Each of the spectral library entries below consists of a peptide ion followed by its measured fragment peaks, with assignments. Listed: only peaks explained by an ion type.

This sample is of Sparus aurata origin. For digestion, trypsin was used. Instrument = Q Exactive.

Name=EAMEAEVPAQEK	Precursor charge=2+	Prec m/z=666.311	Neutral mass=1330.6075
| mass | intensity | Ion |
| ---: | ---: | ---: |
| 102.055 | 78 | a1 |
| 104.053 | 304 | Imm-M |
| 129.102 | 48 | y1-H2O |
| 147.113 | 49 | y1 |
| 173.092 | 144 | a2 |
| 183.076 | 135 | b2-H2O |
| 201.087 | 320 | b2 |
| 229.118 | 36 | int EV |
| 233.095 | 57 | int ME-CO |
| 261.090 | 208 | int ME |
| 276.156 | 29 | y2 |
| 297.156 | 85 | int PAQ |
| 312.118 | 40 | int EAE-H2O |
| 314.117 | 194 | b3-H2O |
| 330.130 | 71 | int EAE |
| 332.127 | 105 | b3 |
| 386.204 | 37 | y3-H2O |
| 387.187 | 73 | y3-NH3 |
| 404.214 | 87 | y3 |
| 426.198 | 140 | int PAQE |
| 443.159 | 82 | b4-H2O |
| 461.170 | 44 | b4 |
| 475.250 | 69 | y4 |
| 514.196 | 27 | b5-H2O |
| 554.292 | 40 | y5-H2O |
| 555.276 | 28 | y5-NH3 |
| 572.303 | 999 | y5 |
| 671.371 | 187 | y6 |
| 782.403 | 58 | y7-H2O |
| 800.409 | 132 | y7 |
| 871.452 | 241 | y8 |
| 982.480 | 33 | y9-H2O |
| 1000.492 | 97 | y9 |
Chance of being right: 99%